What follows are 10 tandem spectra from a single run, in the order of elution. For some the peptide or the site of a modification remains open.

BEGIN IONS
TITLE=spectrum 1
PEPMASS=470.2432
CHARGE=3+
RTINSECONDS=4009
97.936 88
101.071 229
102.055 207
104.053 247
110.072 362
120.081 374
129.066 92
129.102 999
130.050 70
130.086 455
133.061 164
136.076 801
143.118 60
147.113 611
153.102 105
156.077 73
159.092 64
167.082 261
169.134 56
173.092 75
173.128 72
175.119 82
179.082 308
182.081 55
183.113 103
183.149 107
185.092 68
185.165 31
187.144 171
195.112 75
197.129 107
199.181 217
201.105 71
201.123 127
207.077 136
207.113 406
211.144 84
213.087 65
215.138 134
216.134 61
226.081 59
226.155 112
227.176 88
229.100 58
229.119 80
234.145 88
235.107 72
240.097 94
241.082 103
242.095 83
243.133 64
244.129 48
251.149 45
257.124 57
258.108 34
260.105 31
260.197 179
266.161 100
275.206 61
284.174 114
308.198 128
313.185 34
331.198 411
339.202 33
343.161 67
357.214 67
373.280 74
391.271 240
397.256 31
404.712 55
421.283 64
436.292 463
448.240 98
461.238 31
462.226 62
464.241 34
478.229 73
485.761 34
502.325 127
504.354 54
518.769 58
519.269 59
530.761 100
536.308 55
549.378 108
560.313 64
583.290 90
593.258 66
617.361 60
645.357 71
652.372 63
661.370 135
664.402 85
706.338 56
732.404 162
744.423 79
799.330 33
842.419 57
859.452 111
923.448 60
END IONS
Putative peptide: QMLLDYAKDPSK (firm, 99%)
From protein: Enoyl-CoA hydratase (NEMVEDRAFT_v1g195800, A7T5A3) | Measured neutral mass: 1407.708 Da
Fragment matches: y1+ = 147.113, y2+ = 234.145, y3+ = 331.198, y6+ = 645.357, y7++ = 404.712, y8+ = 923.448, y8++ = 462.226, y9++ = 518.769, b2+ = 260.105, y1-H2O+ = 129.102, y1-NH3+ = 130.086, y2-H2O+ = 216.134, y3-H2O+ = 313.185, b2-H2O+ = 242.095, b5-H2O+ = 583.290, b9-H2O++ = 530.761, a1+ = 101.071, precursor-H2O+++ = 464.241, DYAK internal = 478.229, M immonium = 104.053, Y immonium = 136.076, y9++ isotope = 519.269

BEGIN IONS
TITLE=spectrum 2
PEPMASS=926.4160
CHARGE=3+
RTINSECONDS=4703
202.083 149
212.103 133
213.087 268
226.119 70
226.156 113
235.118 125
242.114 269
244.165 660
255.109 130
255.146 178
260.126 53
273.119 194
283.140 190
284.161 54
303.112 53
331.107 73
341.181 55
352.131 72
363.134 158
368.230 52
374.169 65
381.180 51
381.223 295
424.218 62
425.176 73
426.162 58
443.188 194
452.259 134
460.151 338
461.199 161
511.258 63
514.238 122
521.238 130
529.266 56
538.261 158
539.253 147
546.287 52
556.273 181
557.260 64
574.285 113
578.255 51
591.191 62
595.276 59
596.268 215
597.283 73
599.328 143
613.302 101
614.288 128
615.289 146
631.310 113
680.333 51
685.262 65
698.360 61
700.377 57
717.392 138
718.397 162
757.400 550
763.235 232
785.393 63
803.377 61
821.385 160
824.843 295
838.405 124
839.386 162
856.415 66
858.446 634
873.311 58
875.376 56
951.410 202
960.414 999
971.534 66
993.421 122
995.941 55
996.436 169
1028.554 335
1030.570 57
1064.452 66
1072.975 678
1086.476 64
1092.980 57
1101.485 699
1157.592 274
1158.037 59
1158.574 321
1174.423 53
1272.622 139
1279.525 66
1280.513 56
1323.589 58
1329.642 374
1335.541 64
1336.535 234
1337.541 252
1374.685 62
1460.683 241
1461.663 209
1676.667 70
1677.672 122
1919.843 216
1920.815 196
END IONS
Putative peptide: TSANSLGPGAP(+15.99)GC(+57.02)EMGDEGLTGTFAHPK at M+2 (firm, 98%)
From protein: MACPF domain-containing protein (NEMVEDRAFT_v1g196264, A7RF42) | Measured neutral mass: 2776.226 Da (M+2 peak)
Fragment matches: y2+ = 244.165, y3+ = 381.223, y4+ = 452.259, y5+ = 599.328, y6+ = 700.377, y7+ = 757.400, y8+ = 858.446, y9+ = 971.534, y10+ = 1028.554, y11+ = 1157.592, y12+ = 1272.622, y13+ = 1329.642, y14+ = 1460.683, y16++ = 875.376, y18+ = 1919.843, y18++ = 960.414, y19++ = 995.941, y21++ = 1072.975, y22++ = 1101.485, y23++ = 1158.037, b3+ = 260.126, b4+ = 374.169, b5+ = 461.199, b6+ = 574.285, b7+ = 631.310, b9+ = 785.393, b10+ = 856.415, y2-H2O+ = 226.156, y18-H2O++ = 951.410, y21-NH3++ = 1064.452, y22-NH3++ = 1092.980, b3-H2O+ = 242.114, b5-H2O+ = 443.188, b6-H2O+ = 556.273, b6-NH3+ = 557.260, b7-H2O+ = 613.302, b7-NH3+ = 614.288, b10-H2O+ = 838.405, b10-NH3+ = 839.386, a6+ = 546.287, NS internal = 202.083, GPG internal = 212.103, PGA internal = 226.119, HP internal = 235.118, SAN-H2O internal = 255.109, SAN internal = 273.119, GPGA internal = 283.140, P(+15.99)GC(+57.02) internal = 331.107, P(+15.99)GC(+57.02)E internal = 460.151, P(+15.99)GC(+57.02)EM internal = 591.191, b7-NH3+ isotope = 615.289, y19++ isotope = 996.436

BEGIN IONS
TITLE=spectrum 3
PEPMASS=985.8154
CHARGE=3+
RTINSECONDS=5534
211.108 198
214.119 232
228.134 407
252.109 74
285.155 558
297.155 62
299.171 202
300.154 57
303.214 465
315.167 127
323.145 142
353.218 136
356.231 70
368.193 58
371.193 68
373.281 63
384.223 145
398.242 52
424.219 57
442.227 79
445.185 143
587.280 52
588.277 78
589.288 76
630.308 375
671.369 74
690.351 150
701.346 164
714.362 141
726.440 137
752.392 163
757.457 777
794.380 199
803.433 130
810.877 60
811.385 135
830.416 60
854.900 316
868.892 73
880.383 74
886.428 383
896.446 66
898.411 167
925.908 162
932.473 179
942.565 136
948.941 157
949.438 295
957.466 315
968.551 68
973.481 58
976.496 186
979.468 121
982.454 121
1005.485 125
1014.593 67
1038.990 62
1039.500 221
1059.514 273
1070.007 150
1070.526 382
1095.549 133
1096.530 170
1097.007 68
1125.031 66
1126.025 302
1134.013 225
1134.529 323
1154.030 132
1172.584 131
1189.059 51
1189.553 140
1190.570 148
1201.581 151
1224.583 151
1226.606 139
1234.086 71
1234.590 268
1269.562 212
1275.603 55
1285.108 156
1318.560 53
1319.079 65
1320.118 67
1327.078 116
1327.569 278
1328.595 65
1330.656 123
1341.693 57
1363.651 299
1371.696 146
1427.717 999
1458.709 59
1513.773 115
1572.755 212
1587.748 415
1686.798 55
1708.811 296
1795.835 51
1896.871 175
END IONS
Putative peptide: VQSATSIQEITSPC(+57.02)GGLEYEINASDKR at M+2 (firm, 99%)
Measured neutral mass: 2954.424 Da (M+2 peak)
Fragment matches: y2+ = 303.214, y6+ = 690.351, y7+ = 803.433, y8+ = 932.473, y9+ = 1095.549, y10+ = 1224.583, y15+ = 1708.811, y15++ = 854.900, y16+ = 1795.835, y16++ = 898.411, y17+ = 1896.871, y17++ = 948.941, y18++ = 1005.485, y19++ = 1070.007, y20++ = 1134.013, y21++ = 1190.570, y22++ = 1234.086, y24++ = 1320.118, y25++ = 1363.651, b2+ = 228.134, b3+ = 315.167, y20-H2O++ = 1125.031, y23-H2O++ = 1275.603, b2-NH3+ = 211.108, b3-H2O+ = 297.155, b4-H2O+ = 368.193, precursor-NH3+++ = 979.468, INA internal = 299.171, GLE internal = 300.154, IQE internal = 371.193, y17++ isotope = 949.438, y22++ isotope = 1234.590

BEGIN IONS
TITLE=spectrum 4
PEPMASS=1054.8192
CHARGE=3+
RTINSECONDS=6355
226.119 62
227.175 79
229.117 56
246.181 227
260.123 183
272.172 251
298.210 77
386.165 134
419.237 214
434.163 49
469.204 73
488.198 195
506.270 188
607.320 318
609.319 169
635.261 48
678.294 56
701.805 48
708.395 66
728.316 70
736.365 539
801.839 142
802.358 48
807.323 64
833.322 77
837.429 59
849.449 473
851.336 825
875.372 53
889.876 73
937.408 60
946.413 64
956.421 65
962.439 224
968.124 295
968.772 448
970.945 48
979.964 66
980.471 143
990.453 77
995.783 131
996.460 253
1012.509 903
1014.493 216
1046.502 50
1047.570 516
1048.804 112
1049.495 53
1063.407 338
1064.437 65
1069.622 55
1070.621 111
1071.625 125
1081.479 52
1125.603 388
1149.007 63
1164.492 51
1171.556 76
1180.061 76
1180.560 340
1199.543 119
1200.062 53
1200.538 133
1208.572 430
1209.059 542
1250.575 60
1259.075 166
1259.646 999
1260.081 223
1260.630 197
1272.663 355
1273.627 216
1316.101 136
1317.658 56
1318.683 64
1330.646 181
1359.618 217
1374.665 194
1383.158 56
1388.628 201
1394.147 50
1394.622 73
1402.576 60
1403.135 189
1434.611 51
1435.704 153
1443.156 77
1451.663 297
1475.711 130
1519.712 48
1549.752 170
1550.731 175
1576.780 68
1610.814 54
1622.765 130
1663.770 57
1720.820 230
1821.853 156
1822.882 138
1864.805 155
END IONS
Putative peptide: TGTPSSNTGPTSDHTGNGGYFLYIETSFPR at M+1 (firm, 99%)
From protein: Trypsin-containing gene product A (trypsin A, A0A1T4JH19) | Measured neutral mass: 3161.436 Da (M+1 peak)
Fragment matches: y2+ = 272.172, y3+ = 419.237, y4+ = 506.270, y5+ = 607.320, y6+ = 736.365, y7+ = 849.449, y8+ = 1012.509, y9+ = 1125.603, y10+ = 1272.663, y11+ = 1435.704, y13+ = 1549.752, y15+ = 1720.820, y16+ = 1821.853, y17++ = 979.964, y21++ = 1180.061, y22++ = 1208.572, y23++ = 1259.075, y24++ = 1316.101, y25++ = 1359.618, y26++ = 1403.135, y27++ = 1451.663, b3+ = 260.123, y12-NH3+ = 1475.711, y21-NH3++ = 1171.556, y22-H2O++ = 1199.543, y22-NH3++ = 1200.062, y23-NH3++ = 1250.575, y26-H2O++ = 1394.147, y26-NH3++ = 1394.622, y27-NH3++ = 1443.156, b8-H2O+ = 728.316, precursor-NH3+++ = 1048.804, PSSN internal = 386.165, y17++ isotope = 980.471, y21++ isotope = 1180.560

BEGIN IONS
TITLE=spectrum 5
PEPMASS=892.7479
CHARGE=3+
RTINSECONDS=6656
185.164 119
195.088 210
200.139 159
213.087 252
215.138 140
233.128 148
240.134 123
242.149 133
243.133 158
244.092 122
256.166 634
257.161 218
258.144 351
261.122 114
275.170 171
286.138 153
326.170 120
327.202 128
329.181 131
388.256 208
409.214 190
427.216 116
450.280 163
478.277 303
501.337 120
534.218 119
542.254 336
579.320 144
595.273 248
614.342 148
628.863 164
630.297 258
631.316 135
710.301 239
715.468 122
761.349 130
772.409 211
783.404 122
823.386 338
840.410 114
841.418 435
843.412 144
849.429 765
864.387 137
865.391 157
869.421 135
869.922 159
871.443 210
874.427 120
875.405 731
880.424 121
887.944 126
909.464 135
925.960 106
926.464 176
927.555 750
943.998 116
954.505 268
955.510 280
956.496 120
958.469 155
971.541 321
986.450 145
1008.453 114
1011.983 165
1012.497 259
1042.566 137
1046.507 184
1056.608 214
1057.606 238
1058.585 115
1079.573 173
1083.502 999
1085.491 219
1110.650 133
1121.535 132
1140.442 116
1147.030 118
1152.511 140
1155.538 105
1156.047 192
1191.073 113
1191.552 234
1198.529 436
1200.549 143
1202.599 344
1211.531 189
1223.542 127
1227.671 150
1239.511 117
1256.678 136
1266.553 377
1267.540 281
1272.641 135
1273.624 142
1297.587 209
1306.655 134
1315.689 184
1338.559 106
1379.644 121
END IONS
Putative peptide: (+43.01)-LVADGSPHC(+57.02)GTAGIVDPYLDSEMTK (tentative, 40%); alternatively another sequence or form (tentative, 60%)
Measured neutral mass: 2675.222 Da
Fragment matches: y5+ = 595.273, y6+ = 710.301, y7+ = 823.386, y8+ = 986.450, y9+ = 1083.502, y9++ = 542.254, y10+ = 1198.529, y11+ = 1297.587, b2+ = 256.166, b3+ = 327.202, b13+ = 1266.553, b14+ = 1379.644, AGI internal = 242.149, ADG internal = 244.092, VAD internal = 286.138

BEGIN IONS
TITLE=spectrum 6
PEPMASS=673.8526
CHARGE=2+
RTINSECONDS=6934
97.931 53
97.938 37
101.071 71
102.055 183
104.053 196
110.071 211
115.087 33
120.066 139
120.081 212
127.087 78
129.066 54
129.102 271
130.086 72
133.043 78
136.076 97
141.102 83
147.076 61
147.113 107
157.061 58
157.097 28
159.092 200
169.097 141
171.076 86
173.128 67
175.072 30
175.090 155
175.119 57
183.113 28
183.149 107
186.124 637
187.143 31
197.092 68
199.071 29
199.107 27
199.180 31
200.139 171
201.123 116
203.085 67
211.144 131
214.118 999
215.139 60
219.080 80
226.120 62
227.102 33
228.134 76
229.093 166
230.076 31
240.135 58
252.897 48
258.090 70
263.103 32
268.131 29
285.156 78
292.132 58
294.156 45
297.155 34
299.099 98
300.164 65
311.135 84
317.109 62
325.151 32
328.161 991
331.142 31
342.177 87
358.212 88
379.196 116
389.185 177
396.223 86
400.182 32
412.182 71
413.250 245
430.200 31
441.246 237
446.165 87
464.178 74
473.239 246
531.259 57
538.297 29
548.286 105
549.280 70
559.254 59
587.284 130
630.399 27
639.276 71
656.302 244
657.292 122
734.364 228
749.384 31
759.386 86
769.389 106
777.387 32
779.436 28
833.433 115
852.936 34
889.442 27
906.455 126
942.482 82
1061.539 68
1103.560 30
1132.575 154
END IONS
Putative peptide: NVADLVWGC(+57.02)LAK at M+1 (firm, 99%)
From protein: Menin (NEMVEDRAFT_v1g241841, A7RZU9) | Measured neutral mass: 1345.691 Da (M+1 peak)
Fragment matches: y1+ = 147.113, y5+ = 548.286, y6+ = 734.364, y7+ = 833.433, y9+ = 1061.539, y10+ = 1132.575, b2+ = 214.118, b3+ = 285.156, b4+ = 400.182, y1-H2O+ = 129.102, y1-NH3+ = 130.086, y2-H2O+ = 200.139, y2-NH3+ = 201.123, y5-NH3+ = 531.259, b2-NH3+ = 197.092, b3-NH3+ = 268.131, a2+ = 186.124, GC(+57.02)L internal = 331.142, C(cam) immonium = 133.043, W immonium = 159.092

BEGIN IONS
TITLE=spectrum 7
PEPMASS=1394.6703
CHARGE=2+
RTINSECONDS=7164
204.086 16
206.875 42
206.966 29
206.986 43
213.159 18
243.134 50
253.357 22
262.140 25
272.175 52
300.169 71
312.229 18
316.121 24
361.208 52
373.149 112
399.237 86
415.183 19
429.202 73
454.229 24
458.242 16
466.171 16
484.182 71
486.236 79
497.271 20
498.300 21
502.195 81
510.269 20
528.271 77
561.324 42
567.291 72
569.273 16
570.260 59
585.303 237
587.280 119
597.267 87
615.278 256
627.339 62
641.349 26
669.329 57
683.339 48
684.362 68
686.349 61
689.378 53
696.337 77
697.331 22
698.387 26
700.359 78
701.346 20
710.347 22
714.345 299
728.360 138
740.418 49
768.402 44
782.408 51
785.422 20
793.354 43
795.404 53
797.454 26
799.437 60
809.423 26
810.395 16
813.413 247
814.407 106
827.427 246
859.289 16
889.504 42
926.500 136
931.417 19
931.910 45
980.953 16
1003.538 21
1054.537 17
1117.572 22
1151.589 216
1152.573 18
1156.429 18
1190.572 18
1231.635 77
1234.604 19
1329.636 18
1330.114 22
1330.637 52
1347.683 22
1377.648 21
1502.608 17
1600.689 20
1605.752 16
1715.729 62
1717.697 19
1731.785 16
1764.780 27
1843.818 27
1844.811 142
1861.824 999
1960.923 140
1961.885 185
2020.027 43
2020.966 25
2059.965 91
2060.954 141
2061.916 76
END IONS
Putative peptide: IEGEWIVVPC(+57.02)EEDNNNSIQSLVDK at M+1 (firm, 99%)
From protein: Histidine ammonia-lyase (NEMVEDRAFT_v1g160941, A7RNI1) | Measured neutral mass: 2787.326 Da (M+1 peak)
Fragment matches: y2+ = 262.140, y3+ = 361.208, y5+ = 561.324, y6+ = 689.378, y8+ = 889.504, y9+ = 1003.538, y10+ = 1117.572, y11+ = 1231.635, y15+ = 1764.780, y16+ = 1861.824, y16++ = 931.417, y17+ = 1960.923, y17++ = 980.953, y18+ = 2059.965, b2+ = 243.134, b4+ = 429.202, b5+ = 615.278, b6+ = 728.360, b7+ = 827.427, b8+ = 926.500, y12-NH3+ = 1329.636, y16-H2O+ = 1843.818, y16-NH3+ = 1844.811, b5-H2O+ = 597.267, b6-H2O+ = 710.347, b7-H2O+ = 809.423, a5+ = 587.280, a7+ = 799.437, IV internal = 213.159, WI-CO internal = 272.175, WI internal = 300.169, IVV internal = 312.229, GEW internal = 373.149, WIV internal = 399.237, GEWI internal = 486.236, EGEW internal = 502.195, y12-NH3+ isotope = 1330.637, y18+ isotope = 2060.954

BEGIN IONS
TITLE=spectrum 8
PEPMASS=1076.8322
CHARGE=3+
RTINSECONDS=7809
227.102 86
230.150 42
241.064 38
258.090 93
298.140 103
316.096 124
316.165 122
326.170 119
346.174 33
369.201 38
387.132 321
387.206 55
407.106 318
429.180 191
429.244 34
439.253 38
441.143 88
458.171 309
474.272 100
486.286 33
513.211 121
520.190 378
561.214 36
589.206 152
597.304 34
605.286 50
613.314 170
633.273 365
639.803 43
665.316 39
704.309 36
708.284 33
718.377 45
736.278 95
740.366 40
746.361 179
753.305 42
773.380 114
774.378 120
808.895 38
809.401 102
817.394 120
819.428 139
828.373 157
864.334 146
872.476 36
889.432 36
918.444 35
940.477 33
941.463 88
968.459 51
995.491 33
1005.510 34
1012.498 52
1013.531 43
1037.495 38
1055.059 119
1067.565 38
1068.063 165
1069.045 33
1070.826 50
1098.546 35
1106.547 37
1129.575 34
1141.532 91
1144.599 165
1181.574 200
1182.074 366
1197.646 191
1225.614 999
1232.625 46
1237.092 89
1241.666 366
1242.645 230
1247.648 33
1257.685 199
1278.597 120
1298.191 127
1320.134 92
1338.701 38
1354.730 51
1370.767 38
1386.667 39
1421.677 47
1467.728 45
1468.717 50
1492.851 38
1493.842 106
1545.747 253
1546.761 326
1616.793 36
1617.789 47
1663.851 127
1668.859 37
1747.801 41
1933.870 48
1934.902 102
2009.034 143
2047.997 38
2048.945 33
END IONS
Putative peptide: C(+57.02)PEAMFQPAFLGMEAPGIHEAIYNC(+57.02)IMK at M+3 (firm, 99%)
From protein: Actin (NEMVEDRAFT_v1g213250, A7SJK6) | Measured neutral mass: 3227.475 Da (M+3 peak)
Fragment matches: y5+ = 665.316, y6+ = 828.373, y7+ = 941.463, y8+ = 1012.498, y9+ = 1141.532, y10+ = 1278.597, y10++ = 639.803, y13+ = 1545.747, y13++ = 773.380, y14+ = 1616.793, y14++ = 808.895, y17+ = 1933.870, y21++ = 1181.574, b2+ = 258.090, b3+ = 387.132, b4+ = 458.171, b5+ = 589.206, b6+ = 736.278, b7+ = 864.334, y22-NH3++ = 1237.092, a5+ = 561.214, a6+ = 708.284, PEA internal = 298.140, PAF internal = 316.165, PEAM internal = 429.180, PEAMFQ internal = 704.309, y14++ isotope = 809.401, y21++ isotope = 1182.074, y13+ isotope = 1546.761, y14+ isotope = 1617.789

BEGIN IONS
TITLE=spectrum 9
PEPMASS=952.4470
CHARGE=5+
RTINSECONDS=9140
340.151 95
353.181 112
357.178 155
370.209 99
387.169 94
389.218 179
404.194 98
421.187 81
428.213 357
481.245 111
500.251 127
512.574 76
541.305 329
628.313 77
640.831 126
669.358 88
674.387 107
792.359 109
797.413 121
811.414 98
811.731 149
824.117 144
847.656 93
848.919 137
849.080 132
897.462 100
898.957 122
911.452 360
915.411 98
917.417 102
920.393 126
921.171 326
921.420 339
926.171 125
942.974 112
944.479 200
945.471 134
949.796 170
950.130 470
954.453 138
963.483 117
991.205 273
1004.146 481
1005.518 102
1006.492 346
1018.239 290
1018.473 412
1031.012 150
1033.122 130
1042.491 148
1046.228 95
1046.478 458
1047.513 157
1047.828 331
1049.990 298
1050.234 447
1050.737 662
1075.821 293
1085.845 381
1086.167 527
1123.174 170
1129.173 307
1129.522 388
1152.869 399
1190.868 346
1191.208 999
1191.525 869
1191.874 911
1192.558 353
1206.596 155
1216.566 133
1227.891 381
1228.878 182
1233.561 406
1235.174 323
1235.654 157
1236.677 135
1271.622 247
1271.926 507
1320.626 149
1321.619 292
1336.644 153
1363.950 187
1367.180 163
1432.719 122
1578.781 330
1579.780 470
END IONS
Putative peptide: DALQLQQFIQDAEDMYDWLN(+0.98)EKHQVASEESYRDLSNIQGK at M+2 (tentative, 50%); alternatively DALQLQQFIQDAEDMYDWLNEKHQVASEESYRDLSNIQGK at M+3 (speculative, 15%); alternatively DALQLQQFIQ(+0.98)DAEDMYDWLNEKHQVASEESYRDLSNIQGK at M+2 (speculative, 15%); alternatively another sequence or form (speculative, 20%)
Measured neutral mass: 4757.199 Da (M+2 peak)
Fragment matches for the leading candidate: y11++ = 640.831, y15++ = 848.919, y18++ = 1031.012, y21+++ = 811.731, y23+++ = 911.452, y24+++ = 949.796, y25+++ = 1004.146, y26+++ = 1047.828, y27+++ = 1086.167, y28+++ = 1129.173, y29+++ = 1152.869, y30+++ = 1191.208, y33+++ = 1320.626, b4+ = 428.213, b5+ = 541.305, b6+ = 669.358, b7+ = 797.413, b8+ = 944.479, IQD internal = 357.178, QLQ internal = 370.209, QFI internal = 389.218, QQF internal = 404.194, y24+++ isotope = 950.130

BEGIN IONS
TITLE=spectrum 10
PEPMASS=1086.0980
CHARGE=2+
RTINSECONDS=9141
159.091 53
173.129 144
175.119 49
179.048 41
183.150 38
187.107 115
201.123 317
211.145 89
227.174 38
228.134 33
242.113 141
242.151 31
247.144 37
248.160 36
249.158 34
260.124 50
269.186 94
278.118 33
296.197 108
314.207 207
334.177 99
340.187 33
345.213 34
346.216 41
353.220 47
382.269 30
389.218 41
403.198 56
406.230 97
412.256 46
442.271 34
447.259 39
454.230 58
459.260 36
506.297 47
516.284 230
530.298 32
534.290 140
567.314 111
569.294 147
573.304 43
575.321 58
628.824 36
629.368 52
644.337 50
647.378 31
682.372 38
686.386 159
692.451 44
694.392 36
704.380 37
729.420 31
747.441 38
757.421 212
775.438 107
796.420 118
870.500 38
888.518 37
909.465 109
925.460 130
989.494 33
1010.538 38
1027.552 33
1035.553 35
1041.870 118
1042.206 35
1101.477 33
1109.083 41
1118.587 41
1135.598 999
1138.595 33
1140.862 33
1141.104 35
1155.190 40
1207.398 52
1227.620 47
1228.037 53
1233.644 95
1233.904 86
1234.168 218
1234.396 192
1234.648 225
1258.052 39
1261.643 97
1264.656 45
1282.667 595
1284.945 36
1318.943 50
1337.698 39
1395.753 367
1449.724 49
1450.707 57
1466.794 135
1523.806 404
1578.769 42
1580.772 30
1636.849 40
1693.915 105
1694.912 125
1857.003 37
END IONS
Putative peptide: SLLYGLGALFPIENIYSATK at M+1 (firm, 99%)
Measured neutral mass: 2170.181 Da (M+1 peak)
Fragment matches: y2+ = 248.160, y4+ = 406.230, y5+ = 569.294, y6+ = 682.372, y7+ = 796.420, y8+ = 925.460, y10+ = 1135.598, y11+ = 1282.667, y12+ = 1395.753, y13+ = 1466.794, y14+ = 1523.806, y16+ = 1693.915, b2+ = 201.123, b3+ = 314.207, b5+ = 534.290, b6+ = 647.378, b8+ = 775.438, b9+ = 888.518, y11-H2O+ = 1264.656, b3-H2O+ = 296.197, b4-H2O+ = 459.260, b5-H2O+ = 516.284, b6-H2O+ = 629.368, b7-H2O+ = 686.386, b8-H2O+ = 757.421, b9-H2O+ = 870.500, a2+ = 173.129, a5+ = 506.297, a8+ = 747.441, PI-CO internal = 183.150, PI internal = 211.145, LL internal = 227.174, NI internal = 228.134, SAT-H2O internal = 242.113, LGA internal = 242.151, SAT internal = 260.124, LYG internal = 334.177, PIE internal = 340.187, GALF internal = 389.218, LLYG internal = 447.259, PIEN internal = 454.230, PIENI internal = 567.314, y16+ isotope = 1694.912

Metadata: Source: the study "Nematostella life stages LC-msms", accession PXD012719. Organism: Nematostella vectensis. Digestion: trypsin. MS instrument: Q Exactive | fragmentation: HCD.